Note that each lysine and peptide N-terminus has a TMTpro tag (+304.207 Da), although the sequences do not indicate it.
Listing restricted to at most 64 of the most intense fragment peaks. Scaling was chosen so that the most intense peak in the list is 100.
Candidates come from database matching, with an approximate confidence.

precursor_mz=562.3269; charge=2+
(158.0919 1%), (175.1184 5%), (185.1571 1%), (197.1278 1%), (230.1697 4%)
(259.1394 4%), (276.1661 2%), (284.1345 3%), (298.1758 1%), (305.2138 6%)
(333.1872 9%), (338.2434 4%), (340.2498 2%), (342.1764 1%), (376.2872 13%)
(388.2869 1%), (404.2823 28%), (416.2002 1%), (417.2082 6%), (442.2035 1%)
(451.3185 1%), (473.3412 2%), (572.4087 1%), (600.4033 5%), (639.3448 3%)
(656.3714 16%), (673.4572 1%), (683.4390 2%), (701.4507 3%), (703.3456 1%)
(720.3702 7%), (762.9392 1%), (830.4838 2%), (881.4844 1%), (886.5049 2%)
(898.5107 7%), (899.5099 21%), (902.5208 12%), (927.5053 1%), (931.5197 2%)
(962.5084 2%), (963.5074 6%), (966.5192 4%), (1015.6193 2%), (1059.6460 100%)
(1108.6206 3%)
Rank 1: VPVTM(+15.99)TR
Match confidence: 99%
Theoretical neutral mass: 1122.6392 Da
Precursor mass error: +0.1 ppm
Protein: Titin (Ttn, A2ASS6)
Position in protein: 31773-31779
Measured neutral mass: 1122.639 Da
Peak identities: y1 +R = 175.1184; y2 +T = 276.1661; y6 = 720.3702; b1 +V = 404.2823; b3 +PV = 600.4033; b4 +T = 701.4507; y1-NH3 = 158.0919; y2-NH3 = 259.1394; y6-CH4SO = 656.3714; y6-NH3 = 703.3456; b4-H2O = 683.4390; b6-H2O = 931.5197; a1 = 376.2872; a2 = 473.3412; a3 = 572.4087; a4 = 673.4572; internal PVT = 298.1758; whole tag = 305.2138

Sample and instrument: Taxon: Mus musculus. Sample details: strain: C57BL/6J; genotype: wild type; mixed in run: ages 6, 15, 24 and 30 months. Proteolytic enzyme: trypsin. The measurements were made on Orbitrap Fusion Lumos.